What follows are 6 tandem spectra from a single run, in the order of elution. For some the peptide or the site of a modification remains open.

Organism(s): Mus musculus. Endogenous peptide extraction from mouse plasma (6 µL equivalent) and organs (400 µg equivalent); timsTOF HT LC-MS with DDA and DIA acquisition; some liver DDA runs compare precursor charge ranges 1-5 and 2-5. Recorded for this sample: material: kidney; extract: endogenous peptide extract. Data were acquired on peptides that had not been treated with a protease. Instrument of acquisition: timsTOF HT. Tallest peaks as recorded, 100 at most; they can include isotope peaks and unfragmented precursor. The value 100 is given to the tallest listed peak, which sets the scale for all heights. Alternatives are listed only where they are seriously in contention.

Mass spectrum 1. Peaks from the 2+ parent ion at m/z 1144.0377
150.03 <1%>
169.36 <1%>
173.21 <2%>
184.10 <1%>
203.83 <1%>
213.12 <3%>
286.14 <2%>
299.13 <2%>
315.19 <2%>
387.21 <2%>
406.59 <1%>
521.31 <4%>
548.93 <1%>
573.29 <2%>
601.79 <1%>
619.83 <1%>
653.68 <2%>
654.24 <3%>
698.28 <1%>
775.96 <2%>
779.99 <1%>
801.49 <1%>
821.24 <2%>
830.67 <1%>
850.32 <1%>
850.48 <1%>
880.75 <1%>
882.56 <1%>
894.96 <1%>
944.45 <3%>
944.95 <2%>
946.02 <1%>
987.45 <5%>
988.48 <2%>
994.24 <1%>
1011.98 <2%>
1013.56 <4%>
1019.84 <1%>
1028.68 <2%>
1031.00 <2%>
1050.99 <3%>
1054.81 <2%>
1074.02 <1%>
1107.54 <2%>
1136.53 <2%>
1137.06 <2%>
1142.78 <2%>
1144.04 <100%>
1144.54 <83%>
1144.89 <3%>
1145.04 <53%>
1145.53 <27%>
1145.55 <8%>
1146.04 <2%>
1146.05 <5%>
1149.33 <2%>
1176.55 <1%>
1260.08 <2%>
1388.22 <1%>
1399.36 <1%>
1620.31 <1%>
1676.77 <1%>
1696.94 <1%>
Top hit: no confident match

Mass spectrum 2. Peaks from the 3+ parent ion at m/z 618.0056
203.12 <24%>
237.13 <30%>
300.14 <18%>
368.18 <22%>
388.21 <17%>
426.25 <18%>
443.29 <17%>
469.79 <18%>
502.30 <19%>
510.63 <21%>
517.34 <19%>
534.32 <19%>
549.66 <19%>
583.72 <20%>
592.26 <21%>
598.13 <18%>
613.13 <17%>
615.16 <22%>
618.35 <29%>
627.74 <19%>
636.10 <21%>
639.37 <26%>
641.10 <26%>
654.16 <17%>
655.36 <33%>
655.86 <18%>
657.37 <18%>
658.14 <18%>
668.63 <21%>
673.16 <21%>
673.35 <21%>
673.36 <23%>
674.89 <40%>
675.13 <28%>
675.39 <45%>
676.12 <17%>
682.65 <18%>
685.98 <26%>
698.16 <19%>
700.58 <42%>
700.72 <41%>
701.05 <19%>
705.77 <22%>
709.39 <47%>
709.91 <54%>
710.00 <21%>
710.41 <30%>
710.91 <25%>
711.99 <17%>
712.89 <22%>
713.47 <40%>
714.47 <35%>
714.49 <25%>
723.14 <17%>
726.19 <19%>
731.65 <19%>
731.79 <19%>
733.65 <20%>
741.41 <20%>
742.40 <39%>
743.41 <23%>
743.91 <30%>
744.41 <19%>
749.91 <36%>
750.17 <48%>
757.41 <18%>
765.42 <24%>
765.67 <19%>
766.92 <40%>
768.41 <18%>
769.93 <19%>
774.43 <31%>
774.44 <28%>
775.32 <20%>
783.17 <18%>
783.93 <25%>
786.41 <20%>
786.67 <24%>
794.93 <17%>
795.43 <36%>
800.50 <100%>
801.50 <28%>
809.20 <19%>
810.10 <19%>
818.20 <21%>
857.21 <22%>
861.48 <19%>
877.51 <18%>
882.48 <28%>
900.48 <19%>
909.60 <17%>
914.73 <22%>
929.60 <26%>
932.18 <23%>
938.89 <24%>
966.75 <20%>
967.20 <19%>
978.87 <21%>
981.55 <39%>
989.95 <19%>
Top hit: FTGQQVLPVQVTQHAKA, unlikely, 30% or VDRKSSTKLPAFSGVIM(ox), unlikely, 5%
More than one peptide fits the precursor and some of the fragments.
Peak identities for the leading candidate: y4 426.25, y6 655.36, y13^2 709.91, y13^2 isotope 710.41, y13^2 2nd isotope 710.91, y14-NH3^2 765.42, b7 774.43, y8 882.48, y9 981.55

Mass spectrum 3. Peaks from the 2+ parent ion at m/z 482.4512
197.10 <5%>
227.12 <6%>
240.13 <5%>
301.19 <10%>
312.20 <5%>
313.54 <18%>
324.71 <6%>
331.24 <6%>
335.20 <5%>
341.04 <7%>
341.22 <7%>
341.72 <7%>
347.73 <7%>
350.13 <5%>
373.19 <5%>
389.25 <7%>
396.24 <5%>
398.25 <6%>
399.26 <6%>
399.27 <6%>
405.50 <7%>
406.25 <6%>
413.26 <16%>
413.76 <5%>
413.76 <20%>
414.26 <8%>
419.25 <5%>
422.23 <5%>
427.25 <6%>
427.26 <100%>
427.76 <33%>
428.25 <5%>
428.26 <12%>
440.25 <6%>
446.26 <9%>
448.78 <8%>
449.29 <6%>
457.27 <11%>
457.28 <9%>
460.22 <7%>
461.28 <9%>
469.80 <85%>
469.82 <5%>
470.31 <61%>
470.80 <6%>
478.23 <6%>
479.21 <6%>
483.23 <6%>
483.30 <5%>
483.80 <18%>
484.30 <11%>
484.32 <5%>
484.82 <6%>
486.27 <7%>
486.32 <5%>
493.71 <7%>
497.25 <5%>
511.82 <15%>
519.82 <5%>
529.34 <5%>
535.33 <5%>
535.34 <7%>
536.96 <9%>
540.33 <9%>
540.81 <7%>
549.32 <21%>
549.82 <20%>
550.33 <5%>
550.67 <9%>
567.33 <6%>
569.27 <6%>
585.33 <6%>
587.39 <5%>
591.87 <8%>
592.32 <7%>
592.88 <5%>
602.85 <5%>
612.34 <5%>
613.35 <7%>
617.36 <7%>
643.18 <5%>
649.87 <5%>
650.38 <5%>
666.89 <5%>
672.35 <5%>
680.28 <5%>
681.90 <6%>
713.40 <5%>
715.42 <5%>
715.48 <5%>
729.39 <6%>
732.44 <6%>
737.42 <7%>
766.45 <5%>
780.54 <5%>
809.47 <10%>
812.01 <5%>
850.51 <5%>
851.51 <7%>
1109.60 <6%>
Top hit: unidentified

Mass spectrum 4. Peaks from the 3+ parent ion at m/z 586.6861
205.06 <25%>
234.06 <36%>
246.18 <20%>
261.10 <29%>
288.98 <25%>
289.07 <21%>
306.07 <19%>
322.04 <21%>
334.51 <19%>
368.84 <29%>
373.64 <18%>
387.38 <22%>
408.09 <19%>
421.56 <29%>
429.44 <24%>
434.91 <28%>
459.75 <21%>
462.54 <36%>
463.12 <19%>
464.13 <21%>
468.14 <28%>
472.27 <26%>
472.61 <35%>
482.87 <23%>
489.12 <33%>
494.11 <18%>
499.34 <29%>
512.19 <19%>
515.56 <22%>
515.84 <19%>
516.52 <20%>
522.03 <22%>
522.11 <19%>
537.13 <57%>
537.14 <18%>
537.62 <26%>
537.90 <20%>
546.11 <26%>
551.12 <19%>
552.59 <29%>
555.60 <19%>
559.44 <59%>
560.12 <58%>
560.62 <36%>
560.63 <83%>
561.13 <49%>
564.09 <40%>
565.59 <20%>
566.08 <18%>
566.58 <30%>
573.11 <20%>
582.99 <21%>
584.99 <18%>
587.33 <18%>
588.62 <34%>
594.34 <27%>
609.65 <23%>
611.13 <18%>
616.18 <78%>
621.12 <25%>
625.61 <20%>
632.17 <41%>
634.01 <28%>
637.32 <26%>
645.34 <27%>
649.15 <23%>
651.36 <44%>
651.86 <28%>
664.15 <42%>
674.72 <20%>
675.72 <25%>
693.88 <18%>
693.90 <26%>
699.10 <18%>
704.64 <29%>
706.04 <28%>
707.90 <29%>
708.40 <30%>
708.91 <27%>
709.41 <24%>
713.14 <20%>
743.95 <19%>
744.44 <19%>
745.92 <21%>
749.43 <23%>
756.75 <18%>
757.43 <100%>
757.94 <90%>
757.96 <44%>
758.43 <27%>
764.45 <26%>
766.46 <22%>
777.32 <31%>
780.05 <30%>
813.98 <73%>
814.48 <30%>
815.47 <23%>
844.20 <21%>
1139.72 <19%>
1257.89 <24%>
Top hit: LALAEKLRENYIVLL, possible, 40% or KVGGFGPFQLRNLVLL, unlikely, 20%
More than one peptide fits the precursor and some of the fragments.
Peak identities for the leading candidate: b11^2 651.36, b11^2 isotope 651.86, b12^2 707.90, b12^2 isotope 708.40, b13^2 757.43, b13^2 isotope 757.94, b14^2 813.98, b14^2 isotope 814.48

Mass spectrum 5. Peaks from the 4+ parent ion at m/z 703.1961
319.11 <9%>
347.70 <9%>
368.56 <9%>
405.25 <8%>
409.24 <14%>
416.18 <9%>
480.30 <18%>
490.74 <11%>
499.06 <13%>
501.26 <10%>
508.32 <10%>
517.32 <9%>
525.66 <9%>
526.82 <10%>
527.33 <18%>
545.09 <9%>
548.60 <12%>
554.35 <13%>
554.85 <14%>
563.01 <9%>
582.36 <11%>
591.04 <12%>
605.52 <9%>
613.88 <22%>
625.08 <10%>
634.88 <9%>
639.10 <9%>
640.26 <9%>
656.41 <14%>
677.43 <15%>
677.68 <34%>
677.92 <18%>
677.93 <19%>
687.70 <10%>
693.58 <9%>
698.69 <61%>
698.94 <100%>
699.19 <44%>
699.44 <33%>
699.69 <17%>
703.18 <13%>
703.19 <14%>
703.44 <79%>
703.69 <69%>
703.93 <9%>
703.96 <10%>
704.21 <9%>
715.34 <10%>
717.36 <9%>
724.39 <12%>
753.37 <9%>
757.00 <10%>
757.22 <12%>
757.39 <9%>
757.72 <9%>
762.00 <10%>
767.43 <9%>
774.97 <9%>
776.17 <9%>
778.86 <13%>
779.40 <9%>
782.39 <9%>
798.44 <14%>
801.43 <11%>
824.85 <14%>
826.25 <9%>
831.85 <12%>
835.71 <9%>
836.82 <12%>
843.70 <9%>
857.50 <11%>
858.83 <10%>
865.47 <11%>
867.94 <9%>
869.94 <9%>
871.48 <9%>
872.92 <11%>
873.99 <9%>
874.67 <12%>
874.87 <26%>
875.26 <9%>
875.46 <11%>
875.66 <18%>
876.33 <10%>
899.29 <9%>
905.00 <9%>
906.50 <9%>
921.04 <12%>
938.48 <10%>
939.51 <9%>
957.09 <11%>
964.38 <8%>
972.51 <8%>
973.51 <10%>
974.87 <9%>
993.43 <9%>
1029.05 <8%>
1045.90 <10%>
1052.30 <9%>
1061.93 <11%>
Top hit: no confident match

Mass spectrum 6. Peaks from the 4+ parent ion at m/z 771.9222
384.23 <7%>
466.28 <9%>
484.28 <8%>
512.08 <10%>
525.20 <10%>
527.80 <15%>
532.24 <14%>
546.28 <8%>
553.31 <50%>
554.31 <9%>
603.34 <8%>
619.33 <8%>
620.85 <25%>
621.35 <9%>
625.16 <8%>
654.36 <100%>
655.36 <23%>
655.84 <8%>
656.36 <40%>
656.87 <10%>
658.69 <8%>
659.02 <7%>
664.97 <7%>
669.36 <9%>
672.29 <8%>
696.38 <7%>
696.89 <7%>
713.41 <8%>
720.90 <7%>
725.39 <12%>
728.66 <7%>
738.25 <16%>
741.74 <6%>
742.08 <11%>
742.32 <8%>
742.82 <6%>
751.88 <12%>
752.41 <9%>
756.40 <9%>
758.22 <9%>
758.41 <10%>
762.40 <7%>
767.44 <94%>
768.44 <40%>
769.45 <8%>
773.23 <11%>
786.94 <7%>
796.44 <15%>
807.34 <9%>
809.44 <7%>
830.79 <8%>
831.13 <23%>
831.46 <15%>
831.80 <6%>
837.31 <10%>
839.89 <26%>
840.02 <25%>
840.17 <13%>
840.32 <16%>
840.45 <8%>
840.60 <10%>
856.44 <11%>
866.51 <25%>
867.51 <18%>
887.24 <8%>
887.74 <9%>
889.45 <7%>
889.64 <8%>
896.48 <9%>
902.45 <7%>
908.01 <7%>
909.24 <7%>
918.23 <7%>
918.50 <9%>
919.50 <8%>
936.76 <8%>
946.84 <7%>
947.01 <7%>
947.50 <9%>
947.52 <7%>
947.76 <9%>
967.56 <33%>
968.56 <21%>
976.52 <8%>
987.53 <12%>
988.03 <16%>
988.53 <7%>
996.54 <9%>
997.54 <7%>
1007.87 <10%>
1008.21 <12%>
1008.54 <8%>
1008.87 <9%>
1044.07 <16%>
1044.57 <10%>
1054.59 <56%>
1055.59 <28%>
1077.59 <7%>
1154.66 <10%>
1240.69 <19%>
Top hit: unassigned